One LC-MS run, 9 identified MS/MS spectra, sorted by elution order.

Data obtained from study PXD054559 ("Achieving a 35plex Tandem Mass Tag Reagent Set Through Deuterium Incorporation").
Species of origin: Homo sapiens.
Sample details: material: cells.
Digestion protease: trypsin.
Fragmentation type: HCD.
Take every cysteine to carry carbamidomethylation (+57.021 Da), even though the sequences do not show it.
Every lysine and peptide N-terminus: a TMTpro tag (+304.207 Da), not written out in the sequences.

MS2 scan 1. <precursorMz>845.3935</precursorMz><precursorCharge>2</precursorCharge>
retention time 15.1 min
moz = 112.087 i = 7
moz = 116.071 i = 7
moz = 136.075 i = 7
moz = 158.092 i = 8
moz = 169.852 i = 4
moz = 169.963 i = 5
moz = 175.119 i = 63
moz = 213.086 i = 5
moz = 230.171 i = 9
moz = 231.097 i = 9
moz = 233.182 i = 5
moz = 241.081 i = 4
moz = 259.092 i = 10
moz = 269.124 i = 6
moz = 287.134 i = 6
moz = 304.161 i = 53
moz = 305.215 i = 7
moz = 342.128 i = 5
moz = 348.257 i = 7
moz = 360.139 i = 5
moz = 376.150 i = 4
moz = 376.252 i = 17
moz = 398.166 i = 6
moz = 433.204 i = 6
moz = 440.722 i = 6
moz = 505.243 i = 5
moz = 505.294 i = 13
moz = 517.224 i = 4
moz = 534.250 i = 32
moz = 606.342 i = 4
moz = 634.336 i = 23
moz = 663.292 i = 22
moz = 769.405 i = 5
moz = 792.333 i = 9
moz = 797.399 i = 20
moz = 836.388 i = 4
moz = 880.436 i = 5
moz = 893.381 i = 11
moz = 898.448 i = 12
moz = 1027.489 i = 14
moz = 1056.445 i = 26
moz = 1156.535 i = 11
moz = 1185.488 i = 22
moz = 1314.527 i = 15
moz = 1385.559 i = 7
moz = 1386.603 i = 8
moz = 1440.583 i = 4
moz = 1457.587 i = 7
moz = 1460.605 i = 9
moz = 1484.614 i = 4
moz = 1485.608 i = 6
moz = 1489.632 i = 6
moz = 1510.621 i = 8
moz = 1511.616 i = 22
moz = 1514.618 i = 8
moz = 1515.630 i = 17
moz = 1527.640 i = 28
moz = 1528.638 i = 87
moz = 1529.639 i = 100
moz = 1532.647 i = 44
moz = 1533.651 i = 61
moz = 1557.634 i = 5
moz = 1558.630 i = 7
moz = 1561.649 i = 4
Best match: AEEYTEETEER
Confidence: almost certain, 99%
Chemical formula: C64[13C]7H109N15[15N]2O30
Precursor mass error: +1.3 ppm
Share of listed intensity explained: 49%
What each peak is: y1 175.119; y2 304.161; y3 433.204; y4 534.250; y5 663.292; y6 792.333; y7 893.381; y8 1056.445; y9 1185.488; y10 1314.527; b1 376.252; b2 505.294; b3 634.336; b4 797.399; b5 898.448; b6 1027.489; b7 1156.535; y1-NH3 158.092; y2-NH3 287.134; y4-NH3 517.224; b5-H2O 880.436; a1 348.257; a3 606.342; a4 769.405; parent-H2O++ 836.388; internal-TE-H2O 213.086; internal-TE 231.097; internal-EE-H2O 241.081; internal-EE 259.092; internal-TEE-H2O 342.128; internal-TEE 360.139; immonium R-NH3 112.087; immonium Y 136.075; tag ion 305.215

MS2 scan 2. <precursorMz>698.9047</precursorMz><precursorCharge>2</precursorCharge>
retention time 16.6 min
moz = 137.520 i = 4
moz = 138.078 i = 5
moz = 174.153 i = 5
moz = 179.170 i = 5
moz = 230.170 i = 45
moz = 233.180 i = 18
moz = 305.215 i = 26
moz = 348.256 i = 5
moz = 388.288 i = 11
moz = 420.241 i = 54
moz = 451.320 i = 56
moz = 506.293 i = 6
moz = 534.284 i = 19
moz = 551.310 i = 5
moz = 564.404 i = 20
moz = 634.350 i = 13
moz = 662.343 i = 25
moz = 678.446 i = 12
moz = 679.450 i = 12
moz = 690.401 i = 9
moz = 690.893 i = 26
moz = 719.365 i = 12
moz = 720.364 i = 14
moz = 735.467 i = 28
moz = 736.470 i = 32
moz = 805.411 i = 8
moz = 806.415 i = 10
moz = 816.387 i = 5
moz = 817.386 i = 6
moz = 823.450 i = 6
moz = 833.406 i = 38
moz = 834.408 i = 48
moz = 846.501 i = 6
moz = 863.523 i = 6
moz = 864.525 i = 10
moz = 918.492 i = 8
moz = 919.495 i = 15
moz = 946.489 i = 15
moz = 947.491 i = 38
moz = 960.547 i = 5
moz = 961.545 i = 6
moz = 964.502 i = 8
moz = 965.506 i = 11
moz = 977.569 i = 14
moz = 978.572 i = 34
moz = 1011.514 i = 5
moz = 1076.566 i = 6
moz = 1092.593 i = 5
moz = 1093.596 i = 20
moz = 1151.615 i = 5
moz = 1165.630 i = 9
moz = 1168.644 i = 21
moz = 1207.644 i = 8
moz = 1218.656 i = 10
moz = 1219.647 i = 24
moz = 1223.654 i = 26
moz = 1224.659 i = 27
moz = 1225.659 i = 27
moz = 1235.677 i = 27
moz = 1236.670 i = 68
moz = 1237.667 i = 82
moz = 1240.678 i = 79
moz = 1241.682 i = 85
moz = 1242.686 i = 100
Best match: DNQGNLK
Confidence: almost certain, 99%
Chemical formula: C47[13C]14H103N13[15N]4O19
Precursor mass error: -1.3 ppm
Share of listed intensity explained: 27%
What each peak is: y1 451.320; y2 564.404; y3 678.446; y4 735.467; y5 863.523; y6 977.569; b1 420.241; b2 534.284; b3 662.343; b4 719.365; b5 833.406; b6 946.489; y5-NH3 846.501; y6-NH3 960.547; b5-NH3 816.387; a2 506.293; a3 634.350; a5 805.411; a6 918.492; tag ion 305.215

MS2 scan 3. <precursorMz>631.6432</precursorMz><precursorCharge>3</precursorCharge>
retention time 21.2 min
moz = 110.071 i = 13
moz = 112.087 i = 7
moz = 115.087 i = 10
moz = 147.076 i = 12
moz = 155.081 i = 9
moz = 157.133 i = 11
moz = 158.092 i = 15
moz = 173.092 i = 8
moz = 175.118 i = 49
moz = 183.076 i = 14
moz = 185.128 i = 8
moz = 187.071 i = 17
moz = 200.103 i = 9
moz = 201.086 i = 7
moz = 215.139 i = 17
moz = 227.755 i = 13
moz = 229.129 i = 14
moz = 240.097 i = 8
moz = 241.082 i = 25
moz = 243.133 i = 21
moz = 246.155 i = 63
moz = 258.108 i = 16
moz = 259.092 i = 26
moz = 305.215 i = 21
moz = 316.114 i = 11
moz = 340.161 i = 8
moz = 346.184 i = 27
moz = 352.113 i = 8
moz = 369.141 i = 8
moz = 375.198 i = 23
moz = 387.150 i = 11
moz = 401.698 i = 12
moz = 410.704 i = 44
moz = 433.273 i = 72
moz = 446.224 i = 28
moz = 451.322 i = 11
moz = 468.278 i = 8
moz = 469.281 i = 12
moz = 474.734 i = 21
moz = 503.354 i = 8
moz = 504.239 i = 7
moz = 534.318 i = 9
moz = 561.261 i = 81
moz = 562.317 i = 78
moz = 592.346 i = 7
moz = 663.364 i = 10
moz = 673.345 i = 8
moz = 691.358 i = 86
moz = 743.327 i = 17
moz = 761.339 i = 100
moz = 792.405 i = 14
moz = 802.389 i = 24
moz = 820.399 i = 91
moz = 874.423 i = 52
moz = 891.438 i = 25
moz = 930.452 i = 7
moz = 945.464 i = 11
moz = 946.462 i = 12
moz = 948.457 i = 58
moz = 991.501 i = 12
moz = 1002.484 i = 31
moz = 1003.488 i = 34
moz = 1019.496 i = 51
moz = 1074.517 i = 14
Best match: QEEEAGALEAGEEAR
Confidence: almost certain, 99%
Chemical formula: C71[13C]7H126N20[15N]2O32
Precursor mass error: -0.3 ppm
Share of listed intensity explained: 83%
What each peak is: y1 175.118; y2 246.155; y3 375.198; y4 504.239; y5 561.261; y7 761.339; y8 874.423; y9 945.464; y10 1002.484; b1 433.273; b2 562.317; b3 691.358; b4 820.399; b5 891.438; b6 948.457; b7 1019.496; y1-NH3 158.092; y2-NH3 229.129; y7-H2O 743.327; b3-H2O 673.345; b4-H2O 802.389; b6-H2O 930.452; a2 534.318; a3 663.364; a4 792.405; a7 991.501; internal-AL-CO 157.133; internal-EA-CO 173.092; internal-EA-H2O 183.076; internal-AL 185.128; internal-GE 187.071; internal-AGA 200.103; internal-EA 201.086; internal-LE-CO 215.139; internal-EAG-H2O 240.097; internal-EE-H2O 241.082; internal-LE 243.133; internal-EAG 258.108; internal-EE 259.092; internal-GEE 316.114; internal-EEAG 387.150; immonium R-NH3 112.087; tag ion 305.215; y9 isotope 946.462; y10 isotope 1003.488

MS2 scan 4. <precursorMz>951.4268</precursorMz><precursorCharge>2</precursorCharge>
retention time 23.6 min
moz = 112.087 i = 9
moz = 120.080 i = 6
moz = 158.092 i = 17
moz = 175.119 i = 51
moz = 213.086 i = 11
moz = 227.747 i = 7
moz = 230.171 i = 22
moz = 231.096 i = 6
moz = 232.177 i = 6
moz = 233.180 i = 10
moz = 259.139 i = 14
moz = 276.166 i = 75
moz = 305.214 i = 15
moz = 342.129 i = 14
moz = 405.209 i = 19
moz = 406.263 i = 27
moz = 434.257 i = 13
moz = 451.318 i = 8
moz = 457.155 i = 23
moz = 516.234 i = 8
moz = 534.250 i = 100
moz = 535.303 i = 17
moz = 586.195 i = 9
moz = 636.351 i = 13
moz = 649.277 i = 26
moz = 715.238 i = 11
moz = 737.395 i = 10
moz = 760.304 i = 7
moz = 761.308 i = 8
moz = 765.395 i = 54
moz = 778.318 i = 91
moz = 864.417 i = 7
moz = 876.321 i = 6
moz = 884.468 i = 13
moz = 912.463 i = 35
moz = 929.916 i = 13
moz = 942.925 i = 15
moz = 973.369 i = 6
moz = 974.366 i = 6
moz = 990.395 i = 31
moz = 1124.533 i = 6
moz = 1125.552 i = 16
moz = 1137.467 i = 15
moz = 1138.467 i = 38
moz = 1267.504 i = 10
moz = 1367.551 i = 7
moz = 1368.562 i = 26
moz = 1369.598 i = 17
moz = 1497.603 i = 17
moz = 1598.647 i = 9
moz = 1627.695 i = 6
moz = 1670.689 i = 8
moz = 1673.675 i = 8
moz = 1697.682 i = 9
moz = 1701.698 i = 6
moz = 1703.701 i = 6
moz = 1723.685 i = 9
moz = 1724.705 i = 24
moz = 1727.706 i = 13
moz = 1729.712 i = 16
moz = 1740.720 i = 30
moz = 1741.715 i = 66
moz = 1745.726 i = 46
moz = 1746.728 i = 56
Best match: TETEFPDEDEETR
Confidence: highly likely, 90%
Chemical formula: C73[13C]7H121N17[15N]2O34
Precursor mass error: -5.7 ppm
Share of listed intensity explained: 59%
What each peak is: y1 175.119; y2 276.166; y3 405.209; y4 534.250; y5 649.277; y6 778.318; y8 990.395; y9 1137.467; y11 1367.551; b1 406.263; b2 535.303; b3 636.351; b4 765.395; b5 912.463; b7 1124.533; y1-NH3 158.092; y2-NH3 259.139; y6-H2O 760.304; y7-NH3 876.321; y8-NH3 973.369; a4 737.395; a5 884.468; parent-NH3++ 942.925; internal-PD 213.086; internal-ET 231.096; internal-PDE 342.129; internal-PDED 457.155; internal-PDEDE 586.195; internal-PDEDEE 715.238; immonium R-NH3 112.087; immonium F 120.080; tag ion 305.214; y8-NH3 isotope 974.366

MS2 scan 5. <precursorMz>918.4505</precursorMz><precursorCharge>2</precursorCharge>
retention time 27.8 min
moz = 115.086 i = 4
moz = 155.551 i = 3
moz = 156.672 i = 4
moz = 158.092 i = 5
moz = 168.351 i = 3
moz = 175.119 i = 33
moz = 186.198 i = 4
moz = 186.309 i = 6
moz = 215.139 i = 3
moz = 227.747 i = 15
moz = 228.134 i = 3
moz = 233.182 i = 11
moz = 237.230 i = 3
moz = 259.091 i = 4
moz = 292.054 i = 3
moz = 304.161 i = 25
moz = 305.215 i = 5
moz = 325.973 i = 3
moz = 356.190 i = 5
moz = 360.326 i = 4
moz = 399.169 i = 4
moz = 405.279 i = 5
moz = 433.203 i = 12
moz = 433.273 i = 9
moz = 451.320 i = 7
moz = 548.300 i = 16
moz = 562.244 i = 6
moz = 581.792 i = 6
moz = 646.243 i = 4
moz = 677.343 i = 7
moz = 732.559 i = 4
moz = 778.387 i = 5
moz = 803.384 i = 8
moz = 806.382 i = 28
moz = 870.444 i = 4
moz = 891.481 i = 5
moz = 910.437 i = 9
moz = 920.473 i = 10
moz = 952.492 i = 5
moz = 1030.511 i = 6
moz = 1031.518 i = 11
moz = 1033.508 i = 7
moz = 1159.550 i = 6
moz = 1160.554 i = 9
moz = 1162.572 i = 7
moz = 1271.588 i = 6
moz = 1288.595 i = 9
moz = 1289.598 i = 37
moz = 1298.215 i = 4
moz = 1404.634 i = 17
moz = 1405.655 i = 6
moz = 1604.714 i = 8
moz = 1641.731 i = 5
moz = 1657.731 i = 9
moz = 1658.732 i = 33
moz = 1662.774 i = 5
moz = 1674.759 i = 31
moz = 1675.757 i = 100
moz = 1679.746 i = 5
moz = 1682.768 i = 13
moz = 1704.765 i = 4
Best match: QDEEINQIEEER
Confidence: almost certain, 99%
Chemical formula: C69[13C]7H123N19[15N]2O31
Precursor mass error: -0.3 ppm
Share of listed intensity explained: 33%
What each peak is: y1 175.119; y2 304.161; y3 433.203; y4 562.244; y6 803.384; y8 1030.511; y9 1159.550; y10 1288.595; b1 433.273; b2 548.300; b3 677.343; b4 806.382; b6 1033.508; y1-NH3 158.092; a1 405.279; a4 778.387; internal-INQ 356.190; tag ion 305.215; y9 isotope 1160.554

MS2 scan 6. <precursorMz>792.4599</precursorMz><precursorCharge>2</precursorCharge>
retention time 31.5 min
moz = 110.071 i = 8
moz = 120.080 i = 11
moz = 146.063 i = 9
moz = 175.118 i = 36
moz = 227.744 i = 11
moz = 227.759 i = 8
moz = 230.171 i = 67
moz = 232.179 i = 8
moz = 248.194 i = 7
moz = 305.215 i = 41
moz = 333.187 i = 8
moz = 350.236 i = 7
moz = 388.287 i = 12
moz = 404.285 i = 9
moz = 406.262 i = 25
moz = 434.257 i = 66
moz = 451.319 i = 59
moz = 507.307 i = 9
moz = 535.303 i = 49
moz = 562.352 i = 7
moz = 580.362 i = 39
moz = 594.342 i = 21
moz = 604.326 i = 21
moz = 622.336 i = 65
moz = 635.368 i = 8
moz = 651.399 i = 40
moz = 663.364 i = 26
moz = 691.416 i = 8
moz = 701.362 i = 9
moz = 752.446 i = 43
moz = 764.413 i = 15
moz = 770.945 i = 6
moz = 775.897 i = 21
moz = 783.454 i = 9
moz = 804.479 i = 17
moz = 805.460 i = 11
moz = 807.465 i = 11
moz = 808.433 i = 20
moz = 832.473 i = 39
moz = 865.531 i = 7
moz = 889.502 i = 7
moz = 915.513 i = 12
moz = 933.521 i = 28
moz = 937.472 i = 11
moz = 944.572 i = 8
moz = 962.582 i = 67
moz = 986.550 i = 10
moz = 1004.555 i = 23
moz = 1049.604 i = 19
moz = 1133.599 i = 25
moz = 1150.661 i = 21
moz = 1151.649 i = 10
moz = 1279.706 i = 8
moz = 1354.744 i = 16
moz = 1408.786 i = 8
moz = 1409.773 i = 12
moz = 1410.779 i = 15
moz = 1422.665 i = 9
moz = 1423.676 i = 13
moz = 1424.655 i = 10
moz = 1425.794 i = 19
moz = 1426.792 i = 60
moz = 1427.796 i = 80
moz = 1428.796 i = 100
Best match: ETSPLTAEK
Confidence: almost certain, 99%
Chemical formula: C57[13C]14H120N12[15N]4O23
Precursor mass error: -0.7 ppm
Share of listed intensity explained: 51%
What each peak is: y1 451.319; y2 580.362; y3 651.399; y4 752.446; y5 865.531; y6 962.582; y8 1150.661; b1 434.257; b2 535.303; b3 622.336; b5 832.473; b6 933.521; b7 1004.555; b8 1133.599; y2-H2O 562.352; y6-H2O 944.572; b3-H2O 604.326; b6-H2O 915.513; b7-H2O 986.550; a1 406.262; a2 507.307; a3 594.342; a5 804.479; parent-H2O++ 783.454; tag ion 305.215

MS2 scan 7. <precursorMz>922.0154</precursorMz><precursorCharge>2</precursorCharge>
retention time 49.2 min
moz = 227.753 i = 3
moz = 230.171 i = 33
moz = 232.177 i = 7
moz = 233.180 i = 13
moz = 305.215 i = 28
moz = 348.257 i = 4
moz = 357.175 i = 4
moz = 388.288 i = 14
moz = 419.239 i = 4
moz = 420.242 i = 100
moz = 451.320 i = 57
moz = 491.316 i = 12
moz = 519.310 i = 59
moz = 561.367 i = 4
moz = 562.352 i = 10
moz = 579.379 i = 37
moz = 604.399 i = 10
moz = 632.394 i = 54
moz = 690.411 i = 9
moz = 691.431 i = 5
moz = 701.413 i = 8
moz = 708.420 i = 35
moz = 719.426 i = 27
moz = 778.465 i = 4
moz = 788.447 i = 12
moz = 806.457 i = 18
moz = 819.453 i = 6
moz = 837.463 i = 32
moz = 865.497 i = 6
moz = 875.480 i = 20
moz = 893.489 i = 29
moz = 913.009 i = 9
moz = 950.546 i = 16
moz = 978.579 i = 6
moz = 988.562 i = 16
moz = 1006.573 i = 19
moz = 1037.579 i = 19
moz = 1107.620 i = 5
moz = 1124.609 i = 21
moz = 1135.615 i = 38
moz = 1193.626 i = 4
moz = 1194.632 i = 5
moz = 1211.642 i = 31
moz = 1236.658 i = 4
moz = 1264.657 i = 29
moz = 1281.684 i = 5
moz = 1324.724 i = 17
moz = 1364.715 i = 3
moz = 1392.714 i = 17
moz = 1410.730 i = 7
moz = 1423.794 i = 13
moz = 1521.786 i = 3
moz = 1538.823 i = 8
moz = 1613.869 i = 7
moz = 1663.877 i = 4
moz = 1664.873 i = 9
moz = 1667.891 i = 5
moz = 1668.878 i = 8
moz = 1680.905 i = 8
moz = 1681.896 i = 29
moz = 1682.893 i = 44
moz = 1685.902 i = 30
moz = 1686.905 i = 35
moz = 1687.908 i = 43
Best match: DVLSSSLEEQK
Confidence: almost certain, 99%
Chemical formula: C67[13C]14H137N15[15N]4O28
Precursor mass error: -3.7 ppm
Share of listed intensity explained: 72%
What each peak is: y1 451.320; y2 579.379; y3 708.420; y4 837.463; y5 950.546; y6 1037.579; y7 1124.609; y8 1211.642; y9 1324.724; y10 1423.794; b1 420.242; b2 519.310; b3 632.394; b4 719.426; b5 806.457; b6 893.489; b7 1006.573; b8 1135.615; b9 1264.657; b10 1392.714; y2-H2O 561.367; y2-NH3 562.352; y3-H2O 690.411; y4-H2O 819.453; y8-H2O 1193.626; b4-H2O 701.413; b5-H2O 788.447; b6-H2O 875.480; b7-H2O 988.562; a2 491.316; a3 604.399; a4 691.431; a5 778.465; a6 865.497; a7 978.579; a8 1107.620; a9 1236.658; a10 1364.715; parent-H2O++ 913.009; tag ion 305.215; y8-H2O isotope 1194.632

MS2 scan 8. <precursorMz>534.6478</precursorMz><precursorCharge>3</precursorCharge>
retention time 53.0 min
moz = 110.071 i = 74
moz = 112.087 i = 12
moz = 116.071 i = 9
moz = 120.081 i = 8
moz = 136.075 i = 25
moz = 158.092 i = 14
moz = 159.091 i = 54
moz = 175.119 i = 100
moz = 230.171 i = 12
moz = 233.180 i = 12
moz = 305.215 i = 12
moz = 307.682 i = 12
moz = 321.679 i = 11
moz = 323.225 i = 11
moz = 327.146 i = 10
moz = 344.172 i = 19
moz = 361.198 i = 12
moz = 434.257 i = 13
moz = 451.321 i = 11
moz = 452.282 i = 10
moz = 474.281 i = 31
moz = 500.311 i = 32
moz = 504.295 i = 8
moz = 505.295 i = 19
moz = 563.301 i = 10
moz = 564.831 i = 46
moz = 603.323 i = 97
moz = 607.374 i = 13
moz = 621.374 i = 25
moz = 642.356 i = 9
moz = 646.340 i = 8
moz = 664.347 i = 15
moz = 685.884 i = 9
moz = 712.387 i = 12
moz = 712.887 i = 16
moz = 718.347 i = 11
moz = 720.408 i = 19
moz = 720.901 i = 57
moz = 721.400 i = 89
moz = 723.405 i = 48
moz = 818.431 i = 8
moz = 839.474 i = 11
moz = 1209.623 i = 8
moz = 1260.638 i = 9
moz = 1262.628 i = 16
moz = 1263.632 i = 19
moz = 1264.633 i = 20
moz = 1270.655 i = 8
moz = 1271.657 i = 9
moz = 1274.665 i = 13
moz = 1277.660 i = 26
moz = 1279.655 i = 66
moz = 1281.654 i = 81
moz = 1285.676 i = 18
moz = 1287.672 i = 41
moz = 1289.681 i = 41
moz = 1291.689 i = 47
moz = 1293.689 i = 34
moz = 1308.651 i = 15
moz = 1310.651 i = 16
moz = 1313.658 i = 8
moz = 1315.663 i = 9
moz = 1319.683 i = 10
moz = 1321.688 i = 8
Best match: FKDELWR
Confidence: almost certain, 99%
Chemical formula: C63[13C]14H118N14[15N]4O18
Precursor mass error: -0.4 ppm
Share of listed intensity explained: 31%
What each peak is: y1 175.119; y2 361.198; y3 474.281; y4 603.323; y5 718.347; b1 452.282; b3++ 500.311; b4++ 564.831; b5++ 621.374; y1-NH3 158.092; y2-NH3 344.172; immonium R-NH3 112.087; immonium F 120.081; immonium W 159.091; tag ion 305.215

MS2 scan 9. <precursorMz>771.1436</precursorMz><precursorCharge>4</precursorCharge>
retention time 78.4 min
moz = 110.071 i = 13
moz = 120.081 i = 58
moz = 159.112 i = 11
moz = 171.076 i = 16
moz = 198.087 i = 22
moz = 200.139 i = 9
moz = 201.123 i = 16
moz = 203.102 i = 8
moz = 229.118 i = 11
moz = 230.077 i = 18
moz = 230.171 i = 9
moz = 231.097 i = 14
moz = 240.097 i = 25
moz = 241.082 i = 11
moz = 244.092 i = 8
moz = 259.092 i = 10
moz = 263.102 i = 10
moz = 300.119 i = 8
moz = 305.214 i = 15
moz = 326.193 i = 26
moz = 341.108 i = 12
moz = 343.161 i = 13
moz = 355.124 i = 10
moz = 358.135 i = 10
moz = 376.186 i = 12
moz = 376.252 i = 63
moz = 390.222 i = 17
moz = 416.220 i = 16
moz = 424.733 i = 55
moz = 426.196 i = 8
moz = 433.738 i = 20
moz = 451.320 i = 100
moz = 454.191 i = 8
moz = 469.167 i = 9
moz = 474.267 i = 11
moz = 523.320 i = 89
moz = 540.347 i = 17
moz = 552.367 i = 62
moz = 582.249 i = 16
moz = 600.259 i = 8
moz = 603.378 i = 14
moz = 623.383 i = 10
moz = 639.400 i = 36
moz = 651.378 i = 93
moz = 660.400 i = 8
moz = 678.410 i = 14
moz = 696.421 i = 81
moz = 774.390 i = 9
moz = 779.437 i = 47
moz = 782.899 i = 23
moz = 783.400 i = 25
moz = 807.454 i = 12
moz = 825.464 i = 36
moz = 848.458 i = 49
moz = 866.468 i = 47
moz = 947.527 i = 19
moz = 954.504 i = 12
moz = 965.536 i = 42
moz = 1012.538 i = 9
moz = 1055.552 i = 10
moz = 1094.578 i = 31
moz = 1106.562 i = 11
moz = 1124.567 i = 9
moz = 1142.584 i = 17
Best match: AFQQSVEQDNLFDISTEEGSTK
Confidence: almost certain, 99%
Chemical formula: C121[13C]14H211N29[15N]4O48
Precursor mass error: +0.6 ppm
Share of listed intensity explained: 71%
What each peak is: y1 451.320; y2 552.367; y3 639.400; y4 696.421; y5 825.464; y6 954.504; y7 1055.552; y8 1142.584; b1 376.252; b2 523.320; b3 651.378; b4 779.437; b5 866.468; b6 965.536; b7 1094.578; y4-H2O 678.410; y5-H2O 807.454; y8-H2O 1124.567; b5-H2O 848.458; b6-H2O 947.527; a3 623.383; internal-IS 201.123; internal-TE-CO 203.102; internal-VE 229.118; internal-DN 230.077; internal-TE 231.097; internal-EE-H2O 241.082; internal-QD 244.092; internal-EE 259.092; internal-FD 263.102; internal-DNL 343.161; internal-QDN 358.135; internal-LFD 376.186; immonium F 120.081; tag ion 305.214